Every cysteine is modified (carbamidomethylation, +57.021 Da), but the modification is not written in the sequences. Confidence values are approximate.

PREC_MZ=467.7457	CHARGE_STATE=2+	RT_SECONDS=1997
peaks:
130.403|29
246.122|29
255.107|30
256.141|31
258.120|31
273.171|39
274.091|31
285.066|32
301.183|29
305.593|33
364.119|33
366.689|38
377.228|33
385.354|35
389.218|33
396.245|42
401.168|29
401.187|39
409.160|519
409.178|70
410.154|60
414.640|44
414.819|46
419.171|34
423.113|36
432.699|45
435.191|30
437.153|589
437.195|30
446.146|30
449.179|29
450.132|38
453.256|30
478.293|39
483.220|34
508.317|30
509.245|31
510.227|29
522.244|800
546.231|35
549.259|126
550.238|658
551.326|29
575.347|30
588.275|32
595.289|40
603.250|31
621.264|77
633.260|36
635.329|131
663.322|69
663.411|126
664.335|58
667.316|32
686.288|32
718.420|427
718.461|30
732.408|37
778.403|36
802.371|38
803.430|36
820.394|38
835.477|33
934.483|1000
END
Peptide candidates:
* MSMSLLPR 0.45
Precursor neutral mass: 933.477 Da
Assignments: 409.160: a4 | 437.153: b4 | 522.244: a5 | 550.238: b5 | 635.329: a6 | 663.322: b6 | 803.430: y7 | 934.483: precursor

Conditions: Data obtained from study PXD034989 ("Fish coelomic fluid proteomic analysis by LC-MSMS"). The digest was prepared with trypsin. The measurements were made on timsTOF Pro.